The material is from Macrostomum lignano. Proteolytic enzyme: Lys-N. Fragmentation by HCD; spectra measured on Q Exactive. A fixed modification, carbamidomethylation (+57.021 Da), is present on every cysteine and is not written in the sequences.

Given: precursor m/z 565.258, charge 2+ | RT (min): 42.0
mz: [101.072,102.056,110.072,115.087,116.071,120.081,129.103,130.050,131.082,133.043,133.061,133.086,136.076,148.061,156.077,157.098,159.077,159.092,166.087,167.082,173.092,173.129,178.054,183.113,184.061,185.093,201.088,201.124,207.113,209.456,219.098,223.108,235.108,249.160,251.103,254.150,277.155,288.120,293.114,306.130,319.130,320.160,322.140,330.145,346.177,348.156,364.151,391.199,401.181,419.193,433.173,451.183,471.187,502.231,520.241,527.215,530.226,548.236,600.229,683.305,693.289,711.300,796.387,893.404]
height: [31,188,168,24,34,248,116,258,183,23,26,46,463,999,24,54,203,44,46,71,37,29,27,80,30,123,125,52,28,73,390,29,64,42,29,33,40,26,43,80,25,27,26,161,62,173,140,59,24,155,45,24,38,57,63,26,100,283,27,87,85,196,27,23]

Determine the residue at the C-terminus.
The residue is glutamate (E).

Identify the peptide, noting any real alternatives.
PSYAEYLSAE
Match probability: 0.99

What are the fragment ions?
102.06 is imm. E, 130.05 is y1-H2O, 131.08 is internal-SA-CO, 136.08 is imm. Y, 148.06 is y1, 157.10 is a2, 159.08 is internal-SA, 167.08 is b2-H2O, 173.13 is internal-LS-CO, 183.11 is internal-LS-H2O, 185.09 is b2, 201.09 is y2-H2O, 201.12 is internal-LS, 207.11 is internal-YA-CO, 219.10 is y2, 223.11 is internal-SY-CO, 235.11 is internal-YA, 249.16 is internal-YL-CO, 251.10 is internal-SY, 277.16 is internal-YL, 288.12 is y3-H2O, 293.11 is internal-EY, 306.13 is y3, 320.16 is a3, 322.14 is internal-SYA, 330.15 is b3-H2O, 348.16 is b3, 364.15 is internal-YAE, 391.20 is a4, 401.18 is b4-H2O, 419.19 is b4, 451.18 is internal-SYAE, 520.24 is a5, 527.22 is internal-YAEY, 530.23 is b5-H2O, 548.24 is b5, 683.31 is a6, 693.29 is b6-H2O, 711.30 is b6, 893.40 is b8-H2O

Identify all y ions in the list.
y1, y2 and y3.

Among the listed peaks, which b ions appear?
b2, b3, b4, b5 and b6.

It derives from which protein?
Fructose-bisphosphate aldolase (A0A1I8GQU2), residues 2 to 11.